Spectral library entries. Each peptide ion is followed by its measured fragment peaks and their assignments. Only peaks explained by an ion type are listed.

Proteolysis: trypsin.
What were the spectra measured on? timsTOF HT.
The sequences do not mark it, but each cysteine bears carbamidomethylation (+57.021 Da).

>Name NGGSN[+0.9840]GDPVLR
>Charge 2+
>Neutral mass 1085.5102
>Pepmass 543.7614
peak MZ I label
1 316.127 81 b4
2 420.714 100 y8-H2O²⁺
3 477.742 57 y10-H2O²⁺
4 484.324 999 y4
5 486.745 48 y10²⁺
6 534.757 159 prec-H2O²⁺
7 535.255 282 prec-NH3²⁺
8 599.349 131 y5
9 656.366 292 y6
10 754.378 74 y7-NH3
11 771.400 898 y7
12 858.429 519 y8
13 915.452 237 y9
14 972.474 117 y10
15 1086.516 299 prec
Match confidence: very strong

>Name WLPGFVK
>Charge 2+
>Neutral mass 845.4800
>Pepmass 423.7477
peak MZ I label
1 246.182 32 y2
2 265.653 29 y5-NH3²⁺
3 272.176 225 a2
4 302.152 61 int. PGF
5 393.253 39 y3
6 401.219 135 int. PGFV
7 450.272 61 y4
8 547.323 999 y5
9 660.407 234 y6
Match confidence: very strong

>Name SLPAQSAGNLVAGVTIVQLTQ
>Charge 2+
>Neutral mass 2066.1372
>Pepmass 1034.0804
peak MZ I label
1 248.122 154 y2
2 361.210 226 y3
3 442.266 215 int. TIVQ
4 471.261 160 y4-H2O
5 489.270 570 y4
6 497.266 204 b5
7 588.336 635 y5
8 655.341 217 b7
9 701.423 344 y6
10 802.466 542 y7
11 883.529 154 y8-H2O
12 939.487 546 b10
13 958.555 332 y9
14 1020.552 210 b11-H2O
15 1029.594 662 y10
16 1038.561 502 b11
17 1128.651 145 y11
18 1265.681 343 b14
19 1348.729 284 b15-H2O
20 1578.894 823 b17
21 1688.925 124 b18-H2O
22 1706.949 290 b18
23 1802.038 164 b19-H2O
24 1820.037 999 b19
25 1849.023 246 y19-H2O
Match confidence: very strong